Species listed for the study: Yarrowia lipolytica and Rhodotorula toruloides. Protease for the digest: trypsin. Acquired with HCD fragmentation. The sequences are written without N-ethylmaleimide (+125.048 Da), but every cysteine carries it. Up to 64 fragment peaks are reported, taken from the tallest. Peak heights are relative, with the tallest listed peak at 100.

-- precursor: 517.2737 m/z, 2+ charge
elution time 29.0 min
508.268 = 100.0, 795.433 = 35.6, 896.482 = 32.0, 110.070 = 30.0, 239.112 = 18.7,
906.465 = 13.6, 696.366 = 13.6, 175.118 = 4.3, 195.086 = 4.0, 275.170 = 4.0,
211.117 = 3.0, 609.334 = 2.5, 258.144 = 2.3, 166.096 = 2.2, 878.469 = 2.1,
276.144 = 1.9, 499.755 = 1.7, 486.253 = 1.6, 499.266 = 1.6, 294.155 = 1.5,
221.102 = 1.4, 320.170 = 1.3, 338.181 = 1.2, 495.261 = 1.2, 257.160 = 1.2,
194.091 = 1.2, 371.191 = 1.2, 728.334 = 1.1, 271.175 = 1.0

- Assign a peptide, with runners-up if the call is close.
  HTVSSSFIR
Probability correct: 0.99

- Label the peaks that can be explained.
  [(110.070, "H immonium"), (175.118, "y(1)"), (211.117, "a(2)"), (221.102, "b(2)-H2O"), (239.112, "b(2)"), (271.175, "y(2)-NH3"), (320.170, "b(3)-H2O"), (338.181, "b(3)"), (508.268, "parent-H2O++"), (609.334, "y(5)"), (696.366, "y(6)"), (728.334, "b(7)-H2O"), (795.433, "y(7)"), (878.469, "y(8)-H2O"), (896.482, "y(8)")]